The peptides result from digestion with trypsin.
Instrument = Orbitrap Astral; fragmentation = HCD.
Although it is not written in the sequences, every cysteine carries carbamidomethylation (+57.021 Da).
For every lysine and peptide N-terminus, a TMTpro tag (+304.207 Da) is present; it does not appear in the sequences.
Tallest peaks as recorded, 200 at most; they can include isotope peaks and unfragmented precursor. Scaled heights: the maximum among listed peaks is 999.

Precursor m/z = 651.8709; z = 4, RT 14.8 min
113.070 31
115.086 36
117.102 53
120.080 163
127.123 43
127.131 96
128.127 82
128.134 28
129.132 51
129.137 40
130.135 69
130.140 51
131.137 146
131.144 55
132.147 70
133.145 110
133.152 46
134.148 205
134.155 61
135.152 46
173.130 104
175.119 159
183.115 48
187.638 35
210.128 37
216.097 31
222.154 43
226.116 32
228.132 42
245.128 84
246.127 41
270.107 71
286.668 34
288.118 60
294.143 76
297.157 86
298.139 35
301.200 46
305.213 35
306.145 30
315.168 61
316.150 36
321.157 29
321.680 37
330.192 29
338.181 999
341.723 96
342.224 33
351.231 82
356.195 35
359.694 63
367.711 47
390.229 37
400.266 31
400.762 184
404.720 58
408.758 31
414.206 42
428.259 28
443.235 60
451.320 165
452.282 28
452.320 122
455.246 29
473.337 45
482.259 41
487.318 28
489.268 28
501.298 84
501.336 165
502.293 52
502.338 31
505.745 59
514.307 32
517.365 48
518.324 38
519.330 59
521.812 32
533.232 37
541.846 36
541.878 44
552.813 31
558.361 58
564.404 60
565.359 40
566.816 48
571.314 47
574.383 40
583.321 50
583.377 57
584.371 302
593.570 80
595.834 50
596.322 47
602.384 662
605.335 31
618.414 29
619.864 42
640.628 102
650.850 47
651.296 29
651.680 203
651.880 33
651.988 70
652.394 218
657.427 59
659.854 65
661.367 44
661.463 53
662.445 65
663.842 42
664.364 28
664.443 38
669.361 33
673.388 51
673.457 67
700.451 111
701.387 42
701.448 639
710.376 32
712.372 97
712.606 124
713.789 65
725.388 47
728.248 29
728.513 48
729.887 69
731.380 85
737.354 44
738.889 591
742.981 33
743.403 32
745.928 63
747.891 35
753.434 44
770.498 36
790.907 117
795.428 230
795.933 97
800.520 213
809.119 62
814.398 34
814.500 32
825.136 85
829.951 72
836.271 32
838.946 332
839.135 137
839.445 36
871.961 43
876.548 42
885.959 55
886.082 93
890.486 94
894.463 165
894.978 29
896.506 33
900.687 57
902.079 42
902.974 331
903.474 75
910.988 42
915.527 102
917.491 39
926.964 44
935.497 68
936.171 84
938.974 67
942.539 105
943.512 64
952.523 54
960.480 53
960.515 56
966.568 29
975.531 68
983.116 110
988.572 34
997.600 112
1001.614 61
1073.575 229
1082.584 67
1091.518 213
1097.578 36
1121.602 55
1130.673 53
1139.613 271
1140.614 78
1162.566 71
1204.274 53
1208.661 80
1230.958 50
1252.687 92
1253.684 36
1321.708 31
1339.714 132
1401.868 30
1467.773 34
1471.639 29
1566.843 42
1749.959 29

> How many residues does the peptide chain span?
It contains 21 residues.

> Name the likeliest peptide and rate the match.
PVTVVQSIGTEVIGTLRPDYR - very strong

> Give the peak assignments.
* 175.119 = y1
* 338.181 = y2
* 489.268 = y8^2+
* 659.854 = y11^2+
* 710.376 = y12^2+
* 738.889 = y13^2+
* 795.428 = y14^2+
* 838.946 = y15^2+
* 902.974 = y16^2+
* 952.523 = y17^2+
* 501.336 = b2
* 602.384 = b3
* 701.448 = b4
* 800.520 = b5
* 321.157 = y2-17
* 533.232 = y4-17
* 960.480 = y8-17
* 1073.575 = y9-17
* 701.387 = y12-18^2+
* 729.887 = y13-18^2+
* 829.951 = y15-18^2+
* 894.463 = y16-17^2+
* 943.512 = y17-18^2+
* 584.371 = b3-18
* 997.600 = b7-18
* 473.337 = a2
* 574.383 = a3
* 673.457 = a4
* 216.097 = int. QS
* 228.132 = int. VQ
* 270.107 = int. GTE-18
* 288.118 = int. GTE
* 297.157 = int. VQS-18
* 315.168 = int. VQS
* 428.259 = int. GTLR
* 305.213 = cleaved tag
* 127.123 = tag reporter
* 127.131 = tag reporter
* 128.127 = tag reporter
* 128.134 = tag reporter
* 129.132 = tag reporter
* 129.137 = tag reporter
* 130.135 = tag reporter
* 130.140 = tag reporter
* 131.137 = tag reporter
* 131.144 = tag reporter
* 132.147 = tag reporter
* 133.145 = tag reporter
* 133.152 = tag reporter
* 134.148 = tag reporter
* 134.155 = tag reporter
* 135.152 = tag reporter
* 502.338 = b2 iso1
* 795.933 = y14^2+ iso1
* 839.445 = y15^2+ iso1
* 903.474 = y16^2+ iso1

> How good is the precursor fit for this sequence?
Calculated m/z 651.8725 implies an error of -2.4 ppm.

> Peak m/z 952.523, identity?
m/z 952.523: y17^2+, the last 17 residues (VQSIGTEVIGTLRPDYR), charge 2+.